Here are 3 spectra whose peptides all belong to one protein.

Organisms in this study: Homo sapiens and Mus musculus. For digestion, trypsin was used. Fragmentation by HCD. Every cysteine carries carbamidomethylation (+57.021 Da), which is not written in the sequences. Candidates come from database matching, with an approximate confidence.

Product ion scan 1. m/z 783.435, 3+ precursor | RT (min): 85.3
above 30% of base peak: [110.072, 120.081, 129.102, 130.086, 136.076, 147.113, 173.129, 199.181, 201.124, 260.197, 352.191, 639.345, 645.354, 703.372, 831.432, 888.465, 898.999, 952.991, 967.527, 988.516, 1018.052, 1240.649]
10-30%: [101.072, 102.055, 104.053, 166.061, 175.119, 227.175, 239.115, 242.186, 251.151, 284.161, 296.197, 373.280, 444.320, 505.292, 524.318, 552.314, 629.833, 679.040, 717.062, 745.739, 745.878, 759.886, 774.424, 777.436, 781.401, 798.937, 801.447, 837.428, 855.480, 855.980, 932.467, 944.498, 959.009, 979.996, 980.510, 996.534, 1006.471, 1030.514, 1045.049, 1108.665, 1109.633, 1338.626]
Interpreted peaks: 147.113 (y1); 260.197 (y2); 373.280 (y3); 444.320 (y4); 801.447 (y8); 1030.514 (y10); 1240.649 (y12); 798.937 (y15^2); 855.480 (y16^2); 898.999 (y17^2); 967.527 (y18^2); 1018.052 (y19^2); 679.040 (y19^3); 745.739 (y21^3); 201.124 (b2); 552.314 (b5); 639.345 (b6); 505.292 (b9^2); 774.424 (b14^2); 888.465 (b17^2); 952.991 (b18^2); 988.516 (b19^2); 1045.049 (b20^2); 129.102 (y1-H2O); 130.086 (y1-NH3); 242.186 (y2-H2O); 959.009 (y18-NH3^2); 296.197 (b3-H2O); 979.996 (b19-NH3^2); 173.129 (a2); 524.318 (a5); 777.436 (p-H2O^3); 199.181 (IL-CO internal); 227.175 (IL internal); 239.115 (TH internal); 102.055 (E immonium); 110.072 (H immonium); 855.980 (y16^2 13C)
Peptide call: ISLTHSLTRVPINDGNGEAILK, high, 99%

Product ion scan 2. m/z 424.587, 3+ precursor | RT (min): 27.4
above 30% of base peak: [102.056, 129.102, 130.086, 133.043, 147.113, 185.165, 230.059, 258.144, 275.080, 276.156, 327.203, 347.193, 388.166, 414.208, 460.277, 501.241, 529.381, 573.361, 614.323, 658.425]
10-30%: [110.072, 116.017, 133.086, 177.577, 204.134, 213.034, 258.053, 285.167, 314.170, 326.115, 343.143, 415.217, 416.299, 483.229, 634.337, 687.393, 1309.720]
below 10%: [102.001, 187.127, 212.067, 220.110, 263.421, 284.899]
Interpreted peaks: 147.113 (y1); 416.299 (y3); 529.381 (y4); 658.425 (y5); 285.167 (b2); 414.208 (b3); 501.241 (b4); 614.323 (b5); 129.102 (y1-H2O); 130.086 (y1-NH3); 483.229 (b4-H2O); 102.056 (E immonium)
Peptide call: RQESLELIRK, high, 99%

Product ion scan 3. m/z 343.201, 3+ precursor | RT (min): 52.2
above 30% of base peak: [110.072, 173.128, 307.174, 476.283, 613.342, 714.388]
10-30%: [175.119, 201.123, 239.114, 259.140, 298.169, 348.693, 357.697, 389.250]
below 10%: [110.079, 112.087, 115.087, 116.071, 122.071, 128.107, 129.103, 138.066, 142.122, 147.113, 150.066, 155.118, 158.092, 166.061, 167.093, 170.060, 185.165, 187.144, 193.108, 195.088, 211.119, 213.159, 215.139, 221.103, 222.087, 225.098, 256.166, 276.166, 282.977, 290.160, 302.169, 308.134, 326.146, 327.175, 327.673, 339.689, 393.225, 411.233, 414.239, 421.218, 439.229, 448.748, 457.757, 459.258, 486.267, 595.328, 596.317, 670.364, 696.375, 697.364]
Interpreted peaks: 175.119 (y1); 276.166 (y2); 389.250 (y3); 476.283 (y4); 613.342 (y5); 307.174 (y5^2); 714.388 (y6); 357.697 (y6^2); 414.239 (y7^2); 457.757 (y8^2); 201.123 (b2); 158.092 (y1-NH3); 259.140 (y2-NH3); 459.258 (y4-NH3); 595.328 (y5-H2O); 596.317 (y5-NH3); 298.169 (y5-H2O^2); 696.375 (y6-H2O); 697.364 (y6-NH3); 348.693 (y6-H2O^2); 448.748 (y8-H2O^2); 173.128 (a2); 187.144 (LT-CO internal); 211.119 (TH-CO internal); 215.139 (LT internal); 221.103 (TH-H2O internal); 225.098 (HS internal); 239.114 (TH internal); 302.169 (SLT internal); 308.134 (THS-H2O internal); 326.146 (THS internal); 439.229 (SLTH internal); 110.072 (H immonium); 112.087 (R-NH3 immonium)
Peptide call: ISLTHSLTR, high, 99%

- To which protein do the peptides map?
  Complement C3 (C3, Q2UVX4, Bos taurus).